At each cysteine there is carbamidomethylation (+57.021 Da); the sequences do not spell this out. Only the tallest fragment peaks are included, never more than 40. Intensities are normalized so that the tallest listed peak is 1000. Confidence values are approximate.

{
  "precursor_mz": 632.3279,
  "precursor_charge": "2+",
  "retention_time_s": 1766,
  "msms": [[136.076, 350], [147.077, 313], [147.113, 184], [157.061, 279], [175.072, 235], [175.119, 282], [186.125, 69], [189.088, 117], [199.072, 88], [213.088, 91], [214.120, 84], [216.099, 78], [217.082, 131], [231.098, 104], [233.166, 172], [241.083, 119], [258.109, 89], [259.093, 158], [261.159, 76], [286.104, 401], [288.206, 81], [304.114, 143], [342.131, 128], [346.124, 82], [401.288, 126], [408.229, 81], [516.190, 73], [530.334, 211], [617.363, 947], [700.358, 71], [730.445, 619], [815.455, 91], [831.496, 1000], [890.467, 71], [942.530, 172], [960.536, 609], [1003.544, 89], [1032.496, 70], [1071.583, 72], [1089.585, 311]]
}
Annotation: 147.077 -> a2 | 157.061 -> b2-H2O | 175.072 -> b2 | 175.119 -> y1 | 189.088 -> internal SE-CO | 199.072 -> internal SE-H2O | 213.088 -> internal ET-H2O | 217.082 -> internal SE | 231.098 -> internal ET | 241.083 -> internal EE-H2O | 259.093 -> internal EE | 286.104 -> b3-H2O | 288.206 -> y2 | 304.114 -> b3 | 346.124 -> internal SEE | 401.288 -> y3 | 516.190 -> b5-H2O | 530.334 -> y4 | 617.363 -> y5 | 730.445 -> y6 | 831.496 -> y7 | 942.530 -> y8-H2O | 960.536 -> y8 | 1089.585 -> y9
Possible peptides:
  SSEETLSEIIR [very high]
Chemical formula: C52H90N14O22; Precursor mass error: +4.6 ppm; Matched intensity: 79%; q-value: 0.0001; Stretches of unproven order: none

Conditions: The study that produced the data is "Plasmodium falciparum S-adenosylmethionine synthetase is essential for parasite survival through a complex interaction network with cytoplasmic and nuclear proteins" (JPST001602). Experimental condition: organism: Plasmodium falciparum; strain: NF54; extract: streptavidin pull-down of biotinylated proteins; method: nanoLC-MS/MS Orbitrap Exploris 480 DDA positive mode. The peptides result from digestion with trypsin. Peptide fragmentation: HCD.